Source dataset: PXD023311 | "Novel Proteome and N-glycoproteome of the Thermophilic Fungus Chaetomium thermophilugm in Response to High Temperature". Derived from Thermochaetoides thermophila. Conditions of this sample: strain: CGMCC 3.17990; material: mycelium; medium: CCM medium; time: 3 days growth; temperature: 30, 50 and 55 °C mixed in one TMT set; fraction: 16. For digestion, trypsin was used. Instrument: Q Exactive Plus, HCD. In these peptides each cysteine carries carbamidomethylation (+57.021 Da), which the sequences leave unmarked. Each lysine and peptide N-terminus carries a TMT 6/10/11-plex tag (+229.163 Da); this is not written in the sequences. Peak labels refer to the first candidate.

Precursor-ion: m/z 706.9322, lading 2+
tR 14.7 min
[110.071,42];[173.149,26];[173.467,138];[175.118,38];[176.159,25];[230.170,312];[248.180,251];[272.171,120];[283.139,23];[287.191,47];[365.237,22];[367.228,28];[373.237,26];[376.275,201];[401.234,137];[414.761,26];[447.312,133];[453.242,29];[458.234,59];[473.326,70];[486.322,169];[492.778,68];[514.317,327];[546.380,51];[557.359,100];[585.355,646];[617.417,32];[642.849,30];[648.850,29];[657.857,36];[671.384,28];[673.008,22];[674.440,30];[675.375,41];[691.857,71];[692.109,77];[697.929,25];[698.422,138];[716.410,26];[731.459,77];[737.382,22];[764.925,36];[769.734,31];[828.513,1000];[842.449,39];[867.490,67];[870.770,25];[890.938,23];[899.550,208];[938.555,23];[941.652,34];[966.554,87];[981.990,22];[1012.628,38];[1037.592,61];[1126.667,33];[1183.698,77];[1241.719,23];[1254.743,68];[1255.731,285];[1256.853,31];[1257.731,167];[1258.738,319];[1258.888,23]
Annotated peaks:
376.275	y1 +K
447.312	y2 +A
546.380	y3 +V
617.417	y4 +A
674.440	y5 +G
731.459	y6 +G
828.513	y7 +P
414.761	y7(2+)
899.550	y8 +A
1012.628	y9 +L
1126.667	y10 +N
287.191	b1 +G
401.234	b2 +N
514.317	b3 +L
585.355	b4 +A
867.490	b8
966.554	b9 +V
1037.592	b10 +A
373.237	a2
486.322	a3
557.359	a4
938.555	a9
697.929	parent-H2O(2+)
698.422	parent-NH3(2+)
283.139	int APGG
453.242	int PGGAVA
230.170	intact tag
Likeliest peptide: GNLAPGGAVAK, 99%
Molecular formula: C57[13C]8H111N15[15N]2O17
Monoisotopic mass: 1411.8553 Da
Precursor mass error: -3.9 ppm
Explained intensity: 62%
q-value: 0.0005
Source protein: dihydroxy-acid dehydratase (CTHT_0072480, G0SFX4)
Location: 540-550
Organism: Chaetomium thermophilum
Measured neutral mass: 1411.850 Da
Residues the ladder does not order: none